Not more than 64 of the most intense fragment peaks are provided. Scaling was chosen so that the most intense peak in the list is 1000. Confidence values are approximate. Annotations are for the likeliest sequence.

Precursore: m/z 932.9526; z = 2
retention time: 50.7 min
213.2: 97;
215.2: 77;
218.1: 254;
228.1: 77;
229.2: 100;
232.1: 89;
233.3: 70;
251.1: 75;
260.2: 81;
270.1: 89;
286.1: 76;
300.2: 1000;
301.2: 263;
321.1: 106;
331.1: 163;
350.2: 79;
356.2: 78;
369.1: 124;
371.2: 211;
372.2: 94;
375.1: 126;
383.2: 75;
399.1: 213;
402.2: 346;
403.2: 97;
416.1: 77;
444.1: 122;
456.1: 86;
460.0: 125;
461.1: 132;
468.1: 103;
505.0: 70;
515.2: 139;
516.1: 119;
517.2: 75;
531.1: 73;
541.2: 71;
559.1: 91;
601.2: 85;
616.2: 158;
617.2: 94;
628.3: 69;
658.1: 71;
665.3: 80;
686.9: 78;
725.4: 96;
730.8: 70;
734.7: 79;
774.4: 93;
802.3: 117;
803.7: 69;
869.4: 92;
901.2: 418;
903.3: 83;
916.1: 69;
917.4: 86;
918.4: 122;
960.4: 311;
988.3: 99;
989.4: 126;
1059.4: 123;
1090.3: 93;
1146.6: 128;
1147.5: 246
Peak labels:
| m/z | ion |
|---|---|
| 218.1 | y_2 +AK |
| 331.1 | y_3 +L |
| 402.2 | y_4 +A |
| 515.2 | y_5 +I |
| 616.2 | y_6 +T |
| 802.3 | y_7 +W |
| 917.4 | y_8 +D |
| 988.3 | y_9 +A |
| 1146.6 | y_11 +GT |
| 300.2 | b_3 +ALD |
| 399.1 | b_4 +V |
| 559.1 | b_5 +C[+57.0215] |
| 541.2 | b_5-H2O |
| 371.2 | a_4 |
| 531.1 | a_5 |
| 403.2 | y_4 isotope |
Proposed peptide: ALDVC[+57.0215]C[+57.0215]GTADWTIALAK, 99%
PTMs: carbamidomethylation on C5 and carbamidomethylation on C6
Calculated monoisotopic mass: 1863.8859 Da
Error: +2.5 ppm
Intensity explained: 38%
Bond coverage: 12 of 16
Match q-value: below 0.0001
Order not fixed by the main ion series: A1-D3, G7-T8, A16-K17

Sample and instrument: Source species: Bacillus subtilis subsp. subtilis NCIB 3610 = ATCC 6051 = DSM 10. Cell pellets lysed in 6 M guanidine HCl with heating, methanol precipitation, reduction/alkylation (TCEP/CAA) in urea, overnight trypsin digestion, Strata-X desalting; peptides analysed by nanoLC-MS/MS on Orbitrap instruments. Sample details: strain: NCIB 3610; material: pellicle biofilm cells; time: 28 h. The peptides come from proteins digested with trypsin. Spectra were acquired by HCD fragmentation. Low-resolution MS/MS; allow 0.5 m/z on fragment masses.